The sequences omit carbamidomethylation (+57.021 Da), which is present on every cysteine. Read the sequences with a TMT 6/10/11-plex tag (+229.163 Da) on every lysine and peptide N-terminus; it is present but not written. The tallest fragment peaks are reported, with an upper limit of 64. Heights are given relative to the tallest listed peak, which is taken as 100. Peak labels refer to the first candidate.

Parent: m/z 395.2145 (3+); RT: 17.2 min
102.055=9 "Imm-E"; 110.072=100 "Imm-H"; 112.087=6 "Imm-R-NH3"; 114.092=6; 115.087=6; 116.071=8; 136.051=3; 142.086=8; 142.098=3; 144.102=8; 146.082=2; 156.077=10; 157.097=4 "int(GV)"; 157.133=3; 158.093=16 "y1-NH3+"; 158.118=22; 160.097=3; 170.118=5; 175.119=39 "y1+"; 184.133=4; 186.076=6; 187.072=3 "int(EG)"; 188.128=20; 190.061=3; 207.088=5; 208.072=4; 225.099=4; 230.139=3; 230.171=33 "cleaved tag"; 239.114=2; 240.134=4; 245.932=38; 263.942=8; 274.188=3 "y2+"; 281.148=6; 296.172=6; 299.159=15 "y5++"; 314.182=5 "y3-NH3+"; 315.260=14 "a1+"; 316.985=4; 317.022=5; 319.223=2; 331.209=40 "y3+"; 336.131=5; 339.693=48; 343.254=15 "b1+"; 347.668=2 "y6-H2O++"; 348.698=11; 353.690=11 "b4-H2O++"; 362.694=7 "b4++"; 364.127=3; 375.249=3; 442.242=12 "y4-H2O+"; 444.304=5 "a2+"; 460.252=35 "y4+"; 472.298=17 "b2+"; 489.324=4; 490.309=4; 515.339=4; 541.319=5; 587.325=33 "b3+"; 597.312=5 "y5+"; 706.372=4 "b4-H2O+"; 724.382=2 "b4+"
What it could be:
1. IEN[Deamidated]HEGVR, almost certain
PTMs: deamidation on N3 | Elemental formula: C47[13C]4H83N14[15N]O17 | Mass error: +1.8 ppm | Cleavages seen: 7 of 7 | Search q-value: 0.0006 | Source protein: Pyruvate kinase PKM (Pkm, P52480) | Protein positions: 271-278 | Species: Mus musculus

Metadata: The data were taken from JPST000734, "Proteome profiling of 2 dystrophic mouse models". The biological material was derived from Mus musculus. The sample: strain: C57BL/6 background; material: tibialis anterior muscle; health: mixed: healthy and Duchenne muscular dystrophy models; time: 80 weeks of age; multiplexed genotypes: wild type, mdx, mdx52 (3 mice each); fraction: IEF fraction 51. The proteins had been digested by trypsin. The measurements used Q Exactive as the mass spectrometer and HCD for fragmentation.